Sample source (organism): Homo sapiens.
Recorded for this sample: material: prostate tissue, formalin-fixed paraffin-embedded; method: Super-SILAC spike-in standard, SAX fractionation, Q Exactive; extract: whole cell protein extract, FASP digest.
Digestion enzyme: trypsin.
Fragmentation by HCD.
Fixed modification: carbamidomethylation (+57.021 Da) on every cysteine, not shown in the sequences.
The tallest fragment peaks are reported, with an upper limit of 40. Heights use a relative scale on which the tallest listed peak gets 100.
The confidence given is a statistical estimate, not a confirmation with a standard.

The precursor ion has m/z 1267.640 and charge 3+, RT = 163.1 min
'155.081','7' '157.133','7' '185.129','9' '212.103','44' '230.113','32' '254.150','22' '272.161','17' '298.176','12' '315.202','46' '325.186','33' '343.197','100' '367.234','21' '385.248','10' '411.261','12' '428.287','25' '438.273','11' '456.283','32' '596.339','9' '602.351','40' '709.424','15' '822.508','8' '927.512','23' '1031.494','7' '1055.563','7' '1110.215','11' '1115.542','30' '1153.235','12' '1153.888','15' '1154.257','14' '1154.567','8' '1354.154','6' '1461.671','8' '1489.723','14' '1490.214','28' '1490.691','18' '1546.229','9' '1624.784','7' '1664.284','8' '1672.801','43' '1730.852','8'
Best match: ASAILPGVLGSETLSNEVFQESEEEKQPEVPSSLAK at M+1 - moderate, 80%; or ASAILPGVLGSETLSN(deam)EVFQESEEEKQPEVPSSLAK - very weak, 10%
Protein: Protein Niban 1 (NIBAN1, Q9BZQ8)
Precursor neutral mass: 3799.898 Da (M+1 peak)
Annotation for the leading candidate:
int(PG)	155.081
int(AI-28)	157.133
int(AI)	185.129
b3-18	212.103
b3	230.113
int(PGV)	254.150
int(SAI)	272.161
a4	315.202
b4-18	325.186
b4	343.197
int(LPGV)	367.234
a5	428.287
b5-18	438.273
b5	456.283
y6	602.351
b8	709.424
b9	822.508
y9	927.512
y18^2	1031.494
y10	1055.563
y27^2	1489.723
y27^2 isotope	1490.214
y28^2	1546.229
y31-17^2	1664.284
y31^2	1672.801